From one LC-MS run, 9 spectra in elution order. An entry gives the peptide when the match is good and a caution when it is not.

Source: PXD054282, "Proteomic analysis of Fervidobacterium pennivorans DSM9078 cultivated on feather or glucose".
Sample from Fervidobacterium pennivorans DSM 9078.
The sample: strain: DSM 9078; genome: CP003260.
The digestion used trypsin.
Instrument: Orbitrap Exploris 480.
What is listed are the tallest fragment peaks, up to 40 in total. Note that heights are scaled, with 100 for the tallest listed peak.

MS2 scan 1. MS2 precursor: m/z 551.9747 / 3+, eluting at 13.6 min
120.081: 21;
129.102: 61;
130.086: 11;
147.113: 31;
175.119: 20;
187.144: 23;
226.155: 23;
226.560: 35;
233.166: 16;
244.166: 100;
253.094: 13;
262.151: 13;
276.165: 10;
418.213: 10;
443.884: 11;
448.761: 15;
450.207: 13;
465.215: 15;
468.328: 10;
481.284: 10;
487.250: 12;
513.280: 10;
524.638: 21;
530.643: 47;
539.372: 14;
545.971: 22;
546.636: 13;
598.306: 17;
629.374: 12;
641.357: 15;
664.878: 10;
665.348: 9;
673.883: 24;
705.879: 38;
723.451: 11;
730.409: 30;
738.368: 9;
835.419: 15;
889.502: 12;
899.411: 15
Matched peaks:
  147.113 y1
  244.166 y2
  730.409 y7
  468.328 b4
  539.372 b5
  513.280 b9^2
  641.357 b12^2
  705.879 b13^2
  129.102 y1-H2O
  130.086 y1-NH3
  120.081 b2-NH3^2
  226.155 b4-NH3^2
  723.451 b7-CH4SO
  530.643 prec-CH4SO^3
  545.971 prec-H2O^3
Match: RVIVAM[Oxidation]THTAKGEPK
Certainty: confident
Could also be: nothing close
Theoretical neutral mass: 1652.9032 Da; Mass error: -0.6 ppm; Backbone bonds with an ion: 7 of 14

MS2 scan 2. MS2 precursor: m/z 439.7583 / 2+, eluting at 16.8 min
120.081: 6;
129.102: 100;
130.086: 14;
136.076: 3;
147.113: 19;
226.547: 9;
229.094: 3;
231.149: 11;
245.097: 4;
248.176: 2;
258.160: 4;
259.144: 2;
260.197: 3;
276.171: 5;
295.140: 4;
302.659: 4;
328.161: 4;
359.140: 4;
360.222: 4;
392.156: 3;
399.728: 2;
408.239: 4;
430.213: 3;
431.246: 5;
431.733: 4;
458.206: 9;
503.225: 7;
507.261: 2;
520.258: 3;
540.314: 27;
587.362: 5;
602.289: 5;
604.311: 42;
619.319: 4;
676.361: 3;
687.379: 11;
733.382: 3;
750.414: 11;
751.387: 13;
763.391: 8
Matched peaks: -
Match: no reliable match

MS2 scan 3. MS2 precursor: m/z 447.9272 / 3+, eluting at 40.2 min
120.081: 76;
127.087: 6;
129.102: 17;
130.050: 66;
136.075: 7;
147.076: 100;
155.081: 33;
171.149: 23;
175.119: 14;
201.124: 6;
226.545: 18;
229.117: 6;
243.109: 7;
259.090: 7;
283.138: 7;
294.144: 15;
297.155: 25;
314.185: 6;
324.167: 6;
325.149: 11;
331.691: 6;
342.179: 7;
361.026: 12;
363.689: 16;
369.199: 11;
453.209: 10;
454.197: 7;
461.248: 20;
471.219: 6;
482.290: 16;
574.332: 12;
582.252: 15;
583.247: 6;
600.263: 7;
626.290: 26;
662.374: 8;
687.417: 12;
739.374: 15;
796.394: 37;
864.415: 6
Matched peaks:
  175.119 y1
  461.248 y4
  574.332 y5
  687.417 y6
Match: MKPNAILINTAR
Certainty: fairly confident
Could also be: nothing close
Theoretical neutral mass: 1340.7598 Da; Mass error: -0.1 ppm; Backbone bonds with an ion: 4 of 11

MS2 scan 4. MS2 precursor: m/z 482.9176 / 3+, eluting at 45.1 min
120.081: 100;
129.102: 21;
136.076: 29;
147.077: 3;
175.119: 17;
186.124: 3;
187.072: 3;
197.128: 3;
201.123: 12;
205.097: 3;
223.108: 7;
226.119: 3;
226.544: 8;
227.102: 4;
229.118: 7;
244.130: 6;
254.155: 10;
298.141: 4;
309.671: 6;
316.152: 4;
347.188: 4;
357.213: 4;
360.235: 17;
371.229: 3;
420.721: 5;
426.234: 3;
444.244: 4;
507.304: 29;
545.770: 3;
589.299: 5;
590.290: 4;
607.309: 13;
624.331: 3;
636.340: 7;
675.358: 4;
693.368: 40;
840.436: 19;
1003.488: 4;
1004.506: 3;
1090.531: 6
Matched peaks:
  175.119 y1
  360.235 y3
  507.304 y4
  254.155 y4^2
  636.340 y5
  693.368 y6
  347.188 y6^2
  840.436 y7
  420.721 y7^2
  1090.531 y9
  545.770 y9^2
  244.130 b2
  357.213 b3
  444.244 b4
  607.309 b5
  309.671 y5-H2O^2
  675.358 y6-H2O
  226.119 b2-H2O
  227.102 b2-NH3
  426.234 b4-H2O
  589.299 b5-H2O
  186.124 int(GK)
  187.072 int(GE)
  201.123 int(LS)
  205.097 int(FG)
  229.118 int(DL)
  298.141 int(DLS-H2O)
  316.152 int(DLS)
  120.081 immonium F
  136.076 immonium Y
Match: KDLSYFGEFGKR
Certainty: confident
Could also be: nothing close
Theoretical neutral mass: 1445.7303 Da; Mass error: +0.5 ppm; Backbone bonds with an ion: 9 of 11

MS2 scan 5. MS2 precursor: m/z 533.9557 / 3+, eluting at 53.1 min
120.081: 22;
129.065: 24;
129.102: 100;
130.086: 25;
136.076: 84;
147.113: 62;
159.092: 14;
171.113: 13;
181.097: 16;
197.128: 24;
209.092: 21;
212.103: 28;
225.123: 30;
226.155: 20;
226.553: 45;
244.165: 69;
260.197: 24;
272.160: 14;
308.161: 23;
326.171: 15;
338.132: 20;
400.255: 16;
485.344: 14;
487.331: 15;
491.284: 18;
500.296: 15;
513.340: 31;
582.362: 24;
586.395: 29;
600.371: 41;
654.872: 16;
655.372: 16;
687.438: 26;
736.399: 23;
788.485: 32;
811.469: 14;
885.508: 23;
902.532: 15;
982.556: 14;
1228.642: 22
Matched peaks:
  147.113 y1
  244.165 y2
  485.344 y4
  654.872 y10^2
  736.399 y11^2
  129.065 b2
  129.102 y1-H2O
  130.086 y1-NH3
  226.155 y2-H2O
  120.081 immonium F
  136.076 immonium Y
  655.372 y10^2 M+1
Match: GAYYREFVEKLPK
Certainty: fairly confident
Could also be: nothing close
Theoretical neutral mass: 1598.8457 Da; Mass error: -0.3 ppm; Backbone bonds with an ion: 5 of 12
Looks chimeric with: KLSAISPNTTVNIIK (3+, m/z 533.65): y2 260.197, b4 400.255, b5 513.340, y5 586.395, b6 600.371, y6 687.438, y7 788.485, b8 811.469, y8 902.532

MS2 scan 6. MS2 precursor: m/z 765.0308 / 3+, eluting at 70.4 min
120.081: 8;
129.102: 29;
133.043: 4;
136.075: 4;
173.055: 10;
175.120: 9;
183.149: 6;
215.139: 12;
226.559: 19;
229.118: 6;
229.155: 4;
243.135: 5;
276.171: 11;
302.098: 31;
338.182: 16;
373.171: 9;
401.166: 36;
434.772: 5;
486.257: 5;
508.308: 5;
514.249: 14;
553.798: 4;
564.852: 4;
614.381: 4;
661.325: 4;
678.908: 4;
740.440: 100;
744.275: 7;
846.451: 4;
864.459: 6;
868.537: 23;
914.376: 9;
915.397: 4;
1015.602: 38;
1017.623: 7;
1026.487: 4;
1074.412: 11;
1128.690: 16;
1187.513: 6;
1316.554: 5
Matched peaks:
  175.120 y1
  338.182 y2
  744.275 y5
  914.376 y7
  1074.412 y8
  1187.513 y9
  1316.554 y10
  243.135 b2
  864.459 b8
  553.798 b10^2
  846.451 b8-H2O
  215.139 a2
  133.043 immonium C(cam)
  136.075 immonium Y
Match: ELAEKGVHIEIC[Carbamidomethyl]GIC[Carbamidomethyl]MDYR
Certainty: confident
Could also be: nothing close
Theoretical neutral mass: 2292.0701 Da; Mass error: +0.2 ppm; Backbone bonds with an ion: 9 of 18

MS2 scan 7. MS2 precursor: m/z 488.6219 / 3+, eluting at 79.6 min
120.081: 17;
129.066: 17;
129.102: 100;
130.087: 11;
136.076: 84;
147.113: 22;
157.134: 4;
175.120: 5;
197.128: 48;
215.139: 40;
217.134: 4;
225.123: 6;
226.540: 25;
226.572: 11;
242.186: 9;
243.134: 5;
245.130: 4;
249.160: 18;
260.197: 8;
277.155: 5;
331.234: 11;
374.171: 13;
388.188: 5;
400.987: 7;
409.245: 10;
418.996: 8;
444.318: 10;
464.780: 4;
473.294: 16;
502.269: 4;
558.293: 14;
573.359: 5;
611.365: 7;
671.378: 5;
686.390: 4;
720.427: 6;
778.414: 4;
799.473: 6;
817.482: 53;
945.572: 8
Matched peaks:
  147.113 y1
  260.197 y2
  331.234 y3
  444.318 y4
  573.359 y5
  720.427 y6
  817.482 y7
  409.245 y7^2
  945.572 y8
  473.294 y8^2
  611.365 y10^2
  243.134 b2
  129.102 y1-H2O
  130.087 y1-NH3
  242.186 y2-H2O
  799.473 y7-H2O
  464.780 y8-NH3^2
  225.123 b2-H2O
  388.188 b3-H2O
  215.139 a2
  217.134 int(PF-CO)
  245.130 int(PF)
  249.160 int(IY-CO)
  277.155 int(IY)
  374.171 int(PFE)
  502.269 int(KPFE)
  558.293 int(PFEIA)
  671.378 int(PFEIAI)
  120.081 immonium F
  136.076 immonium Y
Match: EIYLKPFEIAIK
Certainty: confident
Could also be: nothing close
Theoretical neutral mass: 1462.8436 Da; Mass error: +0.2 ppm; Backbone bonds with an ion: 9 of 11

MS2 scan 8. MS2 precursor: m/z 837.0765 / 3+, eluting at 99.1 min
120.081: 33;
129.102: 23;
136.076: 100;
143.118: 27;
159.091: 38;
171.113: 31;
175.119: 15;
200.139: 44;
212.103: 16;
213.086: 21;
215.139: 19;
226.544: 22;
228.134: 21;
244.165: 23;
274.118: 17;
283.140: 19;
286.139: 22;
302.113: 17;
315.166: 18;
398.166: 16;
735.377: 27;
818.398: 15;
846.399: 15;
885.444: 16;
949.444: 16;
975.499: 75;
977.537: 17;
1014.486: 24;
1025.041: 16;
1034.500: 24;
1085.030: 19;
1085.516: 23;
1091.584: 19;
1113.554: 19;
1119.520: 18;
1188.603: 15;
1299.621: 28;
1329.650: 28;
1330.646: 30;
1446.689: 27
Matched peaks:
  244.165 y2
  846.399 y7
  1119.520 y10
  129.102 y1-H2O
  1014.486 y9-H2O
  885.444 b8-NH3
  120.081 immonium F
  136.076 immonium Y
Match: IFVVDNVDPDYLSSVLDC[Carbamidomethyl]VDPK
Certainty: tentative
Could also be: ELPTGLFDFFENRFELYNTR isolated at M+1 - doubtful
More than one sequence is compatible with the scan.

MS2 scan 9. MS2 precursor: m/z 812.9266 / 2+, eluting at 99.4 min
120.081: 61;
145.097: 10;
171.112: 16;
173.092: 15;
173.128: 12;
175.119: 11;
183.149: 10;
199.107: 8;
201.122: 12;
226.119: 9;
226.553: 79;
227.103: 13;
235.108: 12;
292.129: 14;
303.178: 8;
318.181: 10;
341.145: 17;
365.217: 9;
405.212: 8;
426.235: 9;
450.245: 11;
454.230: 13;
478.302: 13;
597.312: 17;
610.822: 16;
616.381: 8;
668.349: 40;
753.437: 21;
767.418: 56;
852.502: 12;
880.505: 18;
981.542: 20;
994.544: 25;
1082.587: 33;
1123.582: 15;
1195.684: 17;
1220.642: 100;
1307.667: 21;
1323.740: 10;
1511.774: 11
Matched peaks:
  175.119 y1
  303.178 y3
  450.245 y4
  597.312 y5
  668.349 y6
  767.418 y7
  880.505 y8
  994.544 y9
  1123.582 y10
  1220.642 y11
  610.822 y11^2
  1307.667 y12
  1511.774 y14
  171.112 b2
  318.181 b3
  405.212 b4
  199.107 int(PE-CO)
  227.103 int(PE)
  235.108 int(FS)
  292.129 int(GFS)
  341.145 int(PEN)
  454.230 int(PENI)
  120.081 immonium F
Match: IGFSPENIVAFFAGR
Certainty: confident
Could also be: nothing close
Theoretical neutral mass: 1623.8409 Da; Mass error: -1.4 ppm; Backbone bonds with an ion: 13 of 14